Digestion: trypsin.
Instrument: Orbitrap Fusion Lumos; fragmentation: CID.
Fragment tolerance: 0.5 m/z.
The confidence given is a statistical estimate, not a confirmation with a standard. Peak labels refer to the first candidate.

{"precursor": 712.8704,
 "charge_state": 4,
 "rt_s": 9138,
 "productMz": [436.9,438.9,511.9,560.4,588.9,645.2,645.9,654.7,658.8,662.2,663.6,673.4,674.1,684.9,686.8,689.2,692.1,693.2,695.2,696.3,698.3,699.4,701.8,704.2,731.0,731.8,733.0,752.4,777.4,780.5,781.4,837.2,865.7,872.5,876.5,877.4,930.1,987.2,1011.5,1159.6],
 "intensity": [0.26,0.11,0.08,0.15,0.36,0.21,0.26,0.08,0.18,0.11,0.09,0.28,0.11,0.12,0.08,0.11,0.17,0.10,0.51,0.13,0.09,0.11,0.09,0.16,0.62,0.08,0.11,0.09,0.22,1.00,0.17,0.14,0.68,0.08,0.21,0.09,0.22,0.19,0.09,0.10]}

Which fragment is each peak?
436.9 [y7++]; 588.9 [b8++]; 673.4 [y11++]; 731.0 [y12++]; 752.4 [b11++]; 777.4 [b4]; 780.5 [y13++]; 837.2 [y14++]; 865.7 [y15++]; 872.5 [y7]; 876.5 [b5]; 877.4 [b5 iso1]; 930.1 [y16++]; 987.2 [y17++]; 1159.6 [b8-NH3]

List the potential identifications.
- [+229.1629]-LTWFVNEGLVDGWDDPRFPTVR (almost certain, 99%)

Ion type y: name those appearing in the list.
y7, y11, y12, y13, y14, y15, y16 and y17.

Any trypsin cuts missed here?
1 in total, after R17.